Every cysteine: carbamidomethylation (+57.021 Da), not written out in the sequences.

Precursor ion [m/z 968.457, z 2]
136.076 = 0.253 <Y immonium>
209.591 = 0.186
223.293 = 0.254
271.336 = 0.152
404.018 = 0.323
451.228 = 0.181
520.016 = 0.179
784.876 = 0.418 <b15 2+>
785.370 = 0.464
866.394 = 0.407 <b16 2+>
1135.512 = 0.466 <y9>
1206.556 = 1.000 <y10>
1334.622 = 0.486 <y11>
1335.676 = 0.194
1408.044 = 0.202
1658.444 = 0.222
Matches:
#1 LGGSTADKAGFREYDYVS, fairly confident
Elemental formula: C85H126N22O30; Share of listed intensity explained: 56%; Cleavages seen: 5 of 17; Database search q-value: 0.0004; Protein's organism: Nitrososphaera viennensis

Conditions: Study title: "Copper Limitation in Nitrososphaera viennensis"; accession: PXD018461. The specimen is from Nitrososphaera viennensis EN76. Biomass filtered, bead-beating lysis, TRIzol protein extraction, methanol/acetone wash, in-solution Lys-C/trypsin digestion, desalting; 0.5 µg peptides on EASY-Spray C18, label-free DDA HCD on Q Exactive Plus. Sample details: strain: EN76; material: cells; treatment: copper limitation (TETA chelator); time: 13 days; extract: TRIzol protein extract. Digestion: trypsin. Acquired on Q Exactive Plus. The software merged each recognised isotope cluster into one peak at charge 1.